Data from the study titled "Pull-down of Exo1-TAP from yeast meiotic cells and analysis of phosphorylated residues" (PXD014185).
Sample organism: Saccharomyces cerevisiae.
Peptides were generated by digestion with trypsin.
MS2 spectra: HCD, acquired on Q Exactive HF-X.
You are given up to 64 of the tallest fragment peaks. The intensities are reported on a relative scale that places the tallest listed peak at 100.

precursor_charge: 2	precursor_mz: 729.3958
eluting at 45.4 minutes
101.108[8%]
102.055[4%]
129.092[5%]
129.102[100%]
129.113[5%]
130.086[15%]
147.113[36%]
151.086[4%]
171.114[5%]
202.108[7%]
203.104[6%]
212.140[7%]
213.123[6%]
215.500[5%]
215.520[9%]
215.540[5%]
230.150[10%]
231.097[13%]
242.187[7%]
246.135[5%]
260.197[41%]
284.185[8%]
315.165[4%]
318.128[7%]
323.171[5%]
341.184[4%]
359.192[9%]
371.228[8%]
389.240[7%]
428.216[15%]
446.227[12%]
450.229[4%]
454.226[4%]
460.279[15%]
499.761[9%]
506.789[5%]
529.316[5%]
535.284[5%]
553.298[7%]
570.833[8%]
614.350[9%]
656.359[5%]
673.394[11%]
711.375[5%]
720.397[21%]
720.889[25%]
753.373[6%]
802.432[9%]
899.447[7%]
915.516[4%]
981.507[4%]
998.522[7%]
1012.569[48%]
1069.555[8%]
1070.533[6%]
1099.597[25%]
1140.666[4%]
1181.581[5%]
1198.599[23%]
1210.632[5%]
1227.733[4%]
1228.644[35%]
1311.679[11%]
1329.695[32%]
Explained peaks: 147.113 -> y1, 260.197 -> y2, 389.240 -> y3, 460.279 -> y4, 673.394 -> y6, 802.432 -> y7, 915.516 -> y8, 1012.569 -> y9, 506.789 -> y9^2, 1099.597 -> y10, 1228.644 -> y11, 1329.695 -> y12, 230.150 -> b2, 359.192 -> b3, 446.227 -> b4, 656.359 -> b6, 899.447 -> b8, 450.229 -> b8^2, 998.522 -> b9, 499.761 -> b9^2, 1069.555 -> b10, 535.284 -> b10^2, 1198.599 -> b11, 1311.679 -> b12, 129.102 -> y1-18, 130.086 -> y1-17, 242.187 -> y2-18, 371.228 -> y3-18, 1210.632 -> y11-18, 212.140 -> b2-18, 213.123 -> b2-17, 341.184 -> b3-18, 428.216 -> b4-18, 1181.581 -> b11-17, 101.108 -> a1, 720.397 -> parent-18^2, 720.889 -> parent-17^2, 171.114 -> int. VA, 203.104 -> int. TE-28, 231.097 -> int. TE, 318.128 -> int. TES, 553.298 -> int. PLENV, 102.055 -> immonium E
Proposed peptide: KTESPLENVAELK (prob. 99%)
Mods: none
Molecular formula: C63H108N16O23
Theoretical neutral mass: 1456.7773 Da
Matched intensity: 85%
Bonds covered: 12 of 12
Protein's organism: Saccharomyces cerevisiae
Measured neutral mass: 1456.777 Da